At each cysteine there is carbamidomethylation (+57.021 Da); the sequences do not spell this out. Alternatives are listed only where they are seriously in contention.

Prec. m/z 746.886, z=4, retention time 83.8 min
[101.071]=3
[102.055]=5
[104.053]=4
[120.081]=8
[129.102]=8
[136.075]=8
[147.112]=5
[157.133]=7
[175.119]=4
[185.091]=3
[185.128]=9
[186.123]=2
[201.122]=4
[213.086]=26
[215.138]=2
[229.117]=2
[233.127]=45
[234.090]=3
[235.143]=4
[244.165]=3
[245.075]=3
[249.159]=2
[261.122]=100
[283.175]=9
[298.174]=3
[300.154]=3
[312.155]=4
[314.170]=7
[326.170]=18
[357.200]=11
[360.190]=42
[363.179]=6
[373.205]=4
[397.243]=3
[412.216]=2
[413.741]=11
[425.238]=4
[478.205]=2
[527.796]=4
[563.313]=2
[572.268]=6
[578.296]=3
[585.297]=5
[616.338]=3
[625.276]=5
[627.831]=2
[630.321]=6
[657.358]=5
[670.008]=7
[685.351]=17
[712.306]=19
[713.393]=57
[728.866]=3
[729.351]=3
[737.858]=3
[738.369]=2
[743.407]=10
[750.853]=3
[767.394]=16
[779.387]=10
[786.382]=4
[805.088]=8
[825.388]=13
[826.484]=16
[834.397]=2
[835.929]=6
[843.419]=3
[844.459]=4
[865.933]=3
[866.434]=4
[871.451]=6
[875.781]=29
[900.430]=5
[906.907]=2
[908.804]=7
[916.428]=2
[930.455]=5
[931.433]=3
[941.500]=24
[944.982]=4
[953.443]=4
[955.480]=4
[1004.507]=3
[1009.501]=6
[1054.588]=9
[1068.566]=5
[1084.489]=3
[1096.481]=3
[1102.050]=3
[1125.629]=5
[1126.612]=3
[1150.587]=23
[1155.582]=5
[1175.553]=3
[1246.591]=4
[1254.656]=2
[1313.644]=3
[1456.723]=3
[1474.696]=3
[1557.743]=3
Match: PYVPDIPGKEFAITSDEALDLPSRPEK
Probability correct: 99%
PTMs: none | Calculated mass: 2983.5179 Da
Peak labels: imm E 102.055 | imm F 120.081 | y(1)-H2O 129.102 | imm Y 136.075 | y(1) 147.112 | internal AI-CO 157.133 | internal PS 185.091 | internal AI 185.128 | internal GK 186.123 | internal DI-CO 201.122 | internal PD 213.086 | internal IT 215.138 | internal DI 229.117 | a(2) 233.127 | internal DE 245.075 | b(2) 261.122 | internal PGK 283.175 | internal LPS 298.174 | internal ALD 300.154 | internal VPD 312.155 | internal EAL 314.170 | internal PDI 326.170 | y(6)²⁺ 357.200 | b(3) 360.190 | y(3) 373.205 | internal PGKE 412.216 | y(7)²⁺ 413.741 | internal VPDI 425.238 | y(9)²⁺ 527.796 | y(10)²⁺ 563.313 | b(5) 572.268 | y(5) 616.338 | y(11)²⁺ 627.831 | y(17)³⁺ 630.321 | a(6) 657.358 | b(6) 685.351 | y(6) 713.393 | y(13)²⁺ 728.866 | y(21)³⁺ 767.394 | y(14)²⁺ 779.387 | y(22)³⁺ 805.088 | y(15)²⁺ 835.929 | b(16)²⁺ 865.933 | b(16)²⁺ iso1 866.434 | y(16)²⁺ 871.451 | y(24)³⁺ 875.781 | y(25)³⁺ 908.804 | b(17)²⁺ 930.455 | y(8) 941.500 | y(17)²⁺ 944.982 | y(18)²⁺ 1009.501 | y(9) 1054.588 | y(20)²⁺ 1102.050 | y(10) 1125.629 | y(21)²⁺ 1150.587 | y(11) 1254.656 | y(13) 1456.723

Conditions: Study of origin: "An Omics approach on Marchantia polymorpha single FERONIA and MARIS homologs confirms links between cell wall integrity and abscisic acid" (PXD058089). The analysed material came from Marchantia polymorpha. The sample: run type: fraction series; material: thallus with rhizoids; pooled conditions: Tak-1, Tak-2, Mpfer-1, Mpmri-1; extract: strong cation exchange fractionation; fraction: SCX fraction 8. Cleaved with trypsin. Which instrument and fragmentation? Q Exactive Plus and HCD.